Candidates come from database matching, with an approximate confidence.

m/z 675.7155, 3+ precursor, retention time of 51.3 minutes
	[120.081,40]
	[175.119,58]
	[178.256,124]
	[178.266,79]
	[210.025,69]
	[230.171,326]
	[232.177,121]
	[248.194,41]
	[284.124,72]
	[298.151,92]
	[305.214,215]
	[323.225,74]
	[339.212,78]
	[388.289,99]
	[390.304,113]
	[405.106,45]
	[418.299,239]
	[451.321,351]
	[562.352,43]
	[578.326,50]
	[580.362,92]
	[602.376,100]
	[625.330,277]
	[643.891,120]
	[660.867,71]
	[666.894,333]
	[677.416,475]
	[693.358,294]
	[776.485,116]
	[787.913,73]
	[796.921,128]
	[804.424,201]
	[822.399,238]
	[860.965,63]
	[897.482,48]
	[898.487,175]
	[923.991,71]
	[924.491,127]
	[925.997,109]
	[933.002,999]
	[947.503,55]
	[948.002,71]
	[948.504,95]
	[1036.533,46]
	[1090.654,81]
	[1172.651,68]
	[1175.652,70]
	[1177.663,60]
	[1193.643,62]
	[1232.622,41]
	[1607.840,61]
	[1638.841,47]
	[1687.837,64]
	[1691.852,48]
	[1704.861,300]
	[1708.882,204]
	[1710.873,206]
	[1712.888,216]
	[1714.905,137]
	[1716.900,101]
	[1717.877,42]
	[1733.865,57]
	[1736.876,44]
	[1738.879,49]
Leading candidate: [+304.2071]-IC[+57.0215]DEITGRVPEK[+304.2071]
Match probability: 99%
Calculated monoisotopic mass: 2024.1222 Da
Mass error: +1.2 ppm
Bonds covered: 10 of 11
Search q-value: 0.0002
Neutral mass: 2024.125 Da
Stretches of unproven order: G7-R8
Marked peaks: intact tag at 305.214, y3^2+ at 339.212, a1 at 390.304, int. C[+57.0215]DE at 405.106, b1 at 418.299, y1 at 451.321, y2-18 at 562.352, b2 at 578.326, y2 at 580.362, y8^2+ at 602.376, b8^2+ at 625.330, y9^2+ at 666.894, y3 at 677.416, b3 at 693.358, y4 at 776.485, b11^2+ at 787.913, y11^2+ at 804.424, b4 at 822.399, b6 at 1036.533, y7 at 1090.654, b8-17 at 1232.622, y11 at 1607.840

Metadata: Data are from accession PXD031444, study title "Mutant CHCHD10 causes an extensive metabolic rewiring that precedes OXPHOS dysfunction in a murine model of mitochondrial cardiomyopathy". Taxon: Mus musculus. The study asks how mutant CHCHD10 drives metabolic rewiring and the mitochondrial integrated stress response in the heart before bioenergetic failure. Heart tissue from CHCHD10 knock-in mutant mice and wild-type controls was profiled by proteomics. The digestion used trypsin. Acquisition details: instrument Orbitrap Fusion Lumos, fragmentation HCD.